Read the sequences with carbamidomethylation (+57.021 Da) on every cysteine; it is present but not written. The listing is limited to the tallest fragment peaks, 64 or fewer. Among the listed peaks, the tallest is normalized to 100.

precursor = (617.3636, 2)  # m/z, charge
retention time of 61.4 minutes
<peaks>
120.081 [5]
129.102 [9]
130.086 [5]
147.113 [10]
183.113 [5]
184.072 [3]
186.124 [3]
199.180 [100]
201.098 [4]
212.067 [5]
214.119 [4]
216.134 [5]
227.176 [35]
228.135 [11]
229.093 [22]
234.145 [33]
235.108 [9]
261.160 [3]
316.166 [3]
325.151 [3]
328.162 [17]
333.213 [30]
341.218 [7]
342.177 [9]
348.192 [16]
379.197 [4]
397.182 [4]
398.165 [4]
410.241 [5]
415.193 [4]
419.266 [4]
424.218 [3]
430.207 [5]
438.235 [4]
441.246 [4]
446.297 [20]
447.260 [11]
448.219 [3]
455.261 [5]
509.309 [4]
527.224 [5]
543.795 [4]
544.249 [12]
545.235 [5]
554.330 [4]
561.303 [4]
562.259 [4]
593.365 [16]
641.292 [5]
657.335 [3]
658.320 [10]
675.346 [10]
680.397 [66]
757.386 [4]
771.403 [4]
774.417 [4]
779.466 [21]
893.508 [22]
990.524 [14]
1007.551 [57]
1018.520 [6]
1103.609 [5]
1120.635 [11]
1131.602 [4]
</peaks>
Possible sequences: {"ILNNVSFIVSK": "almost certain"}
Mods: none
Theoretical neutral mass: 1232.7129 Da
Intensity explained: 82%
Source protein: ATP-binding cassette domain-containing protein (GQ588_08185, A0A857DH07)
Residues: 334-344
What each peak is: 147.113 -> y1 | 234.145 -> y2 | 333.213 -> y3 | 446.297 -> y4 | 593.365 -> y5 | 680.397 -> y6 | 779.466 -> y7 | 893.508 -> y8 | 447.260 -> y8++ | 1007.551 -> y9 | 1120.635 -> y10 | 227.176 -> b2 | 341.218 -> b3 | 455.261 -> b4 | 554.330 -> b5 | 129.102 -> y1-H2O | 130.086 -> y1-NH3 | 216.134 -> y2-H2O | 990.524 -> y9-NH3 | 1103.609 -> y10-NH3 | 438.235 -> b4-NH3 | 771.403 -> b7-NH3 | 199.180 -> a2 | 186.124 -> internal NV-CO | 201.098 -> internal NN-CO | 214.119 -> internal NV | 228.135 -> internal LN | 229.093 -> internal NN | 235.108 -> internal SF | 261.160 -> internal FI | 328.162 -> internal NNV | 342.177 -> internal LNN | 348.192 -> internal SFI | 415.193 -> internal NNVS | 441.246 -> internal LNNV | 448.219 -> internal NVSF | 120.081 -> immonium F

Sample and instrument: Source organism: Dehalobacter restrictus. The protease used was trypsin. Tandem mass spectra were obtained on Orbitrap Exploris 480 by means of HCD fragmentation.